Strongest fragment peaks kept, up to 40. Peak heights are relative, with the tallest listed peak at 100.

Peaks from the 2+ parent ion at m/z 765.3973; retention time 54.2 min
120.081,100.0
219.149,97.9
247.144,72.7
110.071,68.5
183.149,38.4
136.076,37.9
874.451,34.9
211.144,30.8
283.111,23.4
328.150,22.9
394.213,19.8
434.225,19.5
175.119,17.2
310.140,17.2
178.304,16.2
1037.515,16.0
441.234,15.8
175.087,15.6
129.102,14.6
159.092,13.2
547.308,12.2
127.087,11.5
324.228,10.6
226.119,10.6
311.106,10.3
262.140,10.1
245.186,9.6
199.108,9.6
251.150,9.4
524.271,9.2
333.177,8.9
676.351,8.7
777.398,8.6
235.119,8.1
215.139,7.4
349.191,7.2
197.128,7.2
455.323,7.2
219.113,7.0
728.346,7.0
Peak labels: 262.140 (y2), 333.177 (y3), 434.225 (y4), 547.308 (y5), 676.351 (y6), 777.398 (y7), 874.451 (y8), 1037.515 (y9), 247.144 (b2), 394.213 (b3), 129.102 (y1-18), 219.149 (a2), 197.128 (internal-LT-18), 199.108 (internal-PT), 215.139 (internal-LT), 310.140 (internal-PTE-18), 328.150 (internal-PTE), 441.234 (internal-PTEL), 120.081 (immonium F), 136.076 (immonium Y)
Candidates:
#1 FVFVYPTELTADK (0.99)
Monoisotopic mass: 1528.7813 Da; Cleavages seen: 10 of 12; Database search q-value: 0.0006; Measured neutral mass: 1528.780 Da; Order not fixed by the main ion series: F1-V2, D12-K13

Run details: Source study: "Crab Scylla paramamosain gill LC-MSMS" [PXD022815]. This sample is of Scylla paramamosain origin. Gill proteins extracted with 8 M urea and sonication, cleaned up, separated by SDS-PAGE in five fractions, in-gel trypsin digestion, fractions pooled; C18 nanoLC with 194 min gradient on Orbitrap Fusion Lumos, DDA HCD; MaxQuant LFQ. Digestion was done with trypsin. Acquisition details: instrument Orbitrap Fusion Lumos, fragmentation HCD.